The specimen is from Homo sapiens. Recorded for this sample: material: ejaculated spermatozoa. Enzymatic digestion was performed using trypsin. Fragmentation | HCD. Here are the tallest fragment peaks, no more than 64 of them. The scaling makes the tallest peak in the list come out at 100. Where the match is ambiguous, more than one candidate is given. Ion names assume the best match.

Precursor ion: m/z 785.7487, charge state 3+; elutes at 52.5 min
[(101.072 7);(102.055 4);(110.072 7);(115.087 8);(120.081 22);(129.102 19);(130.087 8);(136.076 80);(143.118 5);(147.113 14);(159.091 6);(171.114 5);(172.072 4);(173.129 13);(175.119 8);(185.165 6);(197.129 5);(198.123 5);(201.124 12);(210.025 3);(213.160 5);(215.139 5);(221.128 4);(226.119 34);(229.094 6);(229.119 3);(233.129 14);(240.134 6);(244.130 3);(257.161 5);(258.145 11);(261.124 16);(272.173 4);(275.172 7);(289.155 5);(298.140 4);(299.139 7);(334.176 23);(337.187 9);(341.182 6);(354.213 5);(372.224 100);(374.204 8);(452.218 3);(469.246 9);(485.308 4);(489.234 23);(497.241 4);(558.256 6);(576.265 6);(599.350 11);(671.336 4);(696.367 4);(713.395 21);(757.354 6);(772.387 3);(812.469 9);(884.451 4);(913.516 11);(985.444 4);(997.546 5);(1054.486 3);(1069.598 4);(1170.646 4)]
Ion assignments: 101.07 imm(Q); 129.10 y1-H2O; 130.09 y1-NH3; 136.08 imm(Y); 143.12 a2; 147.11 y1; 171.11 b2; 172.07 int NG; 173.13 int SI-CO; 197.13 int IT-H2O; 198.12 int PQ-CO; 201.12 int SI; 215.14 int IT; 226.12 int PQ; 229.09 int NGG; 229.12 int ID; 233.13 int YP-CO; 257.16 y2-H2O; 258.15 y2-NH3; 261.12 int YP; 275.17 y2; 334.18 b3; 354.21 y3-H2O; 372.22 y3; 469.25 a4; 485.31 y4; 489.23 int PYID; 497.24 b4; 576.27 int PYIDS; 599.35 y6; 696.37 y7-NH3; 713.40 y7; 757.35 b6; 812.47 y8; 913.52 y9; 1054.49 b9-H2O; 1069.60 y11; 1170.65 y12
Peptide: LGYYPYIDSITGVTVNGGIPQK
Certainty: 99%
Not ruled out: none in contention
Modifications: none
Molecular formula: C109H167N25O33
Calculated mass: 2354.2158 Da
Precursor error: +3.6 ppm
Protein: Hyaluronidase PH-20 (SPAM1, P38567)
Taxon: Homo sapiens
Observed mass: 2354.224 Da